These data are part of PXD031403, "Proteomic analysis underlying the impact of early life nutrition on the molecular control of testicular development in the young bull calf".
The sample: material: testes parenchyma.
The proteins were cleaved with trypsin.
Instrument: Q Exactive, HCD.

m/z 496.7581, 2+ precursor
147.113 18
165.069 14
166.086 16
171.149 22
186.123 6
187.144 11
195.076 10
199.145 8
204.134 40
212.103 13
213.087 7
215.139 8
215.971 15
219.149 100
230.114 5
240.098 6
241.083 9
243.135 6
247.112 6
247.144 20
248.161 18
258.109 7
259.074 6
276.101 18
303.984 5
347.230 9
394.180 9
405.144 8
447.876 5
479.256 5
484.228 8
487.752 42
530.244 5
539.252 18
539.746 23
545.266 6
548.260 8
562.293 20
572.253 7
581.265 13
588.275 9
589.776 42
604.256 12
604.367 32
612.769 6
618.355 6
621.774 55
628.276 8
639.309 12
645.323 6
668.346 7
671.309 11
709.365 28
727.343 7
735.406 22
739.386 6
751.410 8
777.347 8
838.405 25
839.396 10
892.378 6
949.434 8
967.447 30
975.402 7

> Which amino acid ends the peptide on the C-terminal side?
Lysine, K.

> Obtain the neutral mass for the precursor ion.
Neutral mass: 991.502 Da; formula: (m/z − 1.00728) × 2.

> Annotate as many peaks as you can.
147.113 y1+, 230.114 a2+, 240.098 b2-H2O+, 241.083 b2-NH3+, 248.161 y2+, 258.109 b2+, 347.230 y3+, 487.752 p-H2O++, 604.367 y6+, 628.276 b6-H2O+, 727.343 b7-H2O+, 735.406 y7+

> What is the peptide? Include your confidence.
QEMGSIVTK - 0.99
Another precursor seems to contribute: FVM(ox)QEEFSRDGK/3 at m/z 496.90, with 204.134 y2+, 247.144 b2+, 394.180 b3+, 562.293 y5+, 709.365 y6+, 838.405 y7+, 967.447 y8+